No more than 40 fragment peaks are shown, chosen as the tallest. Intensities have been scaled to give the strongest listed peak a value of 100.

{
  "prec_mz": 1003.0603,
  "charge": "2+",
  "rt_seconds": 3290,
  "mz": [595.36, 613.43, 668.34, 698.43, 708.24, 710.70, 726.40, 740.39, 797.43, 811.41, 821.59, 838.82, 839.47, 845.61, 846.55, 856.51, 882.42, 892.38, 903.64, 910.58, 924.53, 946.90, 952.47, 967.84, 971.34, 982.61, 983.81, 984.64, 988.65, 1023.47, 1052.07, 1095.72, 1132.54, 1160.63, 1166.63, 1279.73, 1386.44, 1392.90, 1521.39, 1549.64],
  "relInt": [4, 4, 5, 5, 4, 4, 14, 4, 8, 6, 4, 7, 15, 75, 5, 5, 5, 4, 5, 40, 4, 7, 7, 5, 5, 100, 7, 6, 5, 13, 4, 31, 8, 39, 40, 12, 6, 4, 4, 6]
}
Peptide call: AAVLEELIALHPEYAPLR
Estimated probability: 99%
PTMs: none; Monoisotopic mass: 2004.1044 Da; Matched intensity: 80%; Bonds covered: 7 of 17; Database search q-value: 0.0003; From protein: Uncharacterized protein (Tb11.01.2460, Q383L0); Residues: 243-260; Protein's organism: Trypanosoma brucei; Neutral mass: 2004.106 Da; Order not fixed by the main ion series: A1-E6, P12-Y14, A15-R18
What each peak is: 595.36 (b_6-18), 613.43 (b_6), 698.43 (a_7), 726.40 (b_7), 811.41 (a_8), 821.59 (b_8-18), 839.47 (b_8), 845.61 (y_7), 846.55 (y_7 M+1), 892.38 (b_9-18), 910.58 (b_9), 982.61 (y_8), 1023.47 (b_10), 1095.72 (y_9), 1132.54 (a_11), 1160.63 (b_11), 1166.63 (y_10), 1279.73 (y_11), 1392.90 (y_12), 1549.64 (b_14)

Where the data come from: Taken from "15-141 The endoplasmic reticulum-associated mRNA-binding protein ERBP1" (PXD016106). Organism of origin: Trypanosoma brucei. The sample was digested using trypsin. The spectra come from LTQ Orbitrap, and fragmentation was by CID. Fragment tolerance: 0.5 m/z.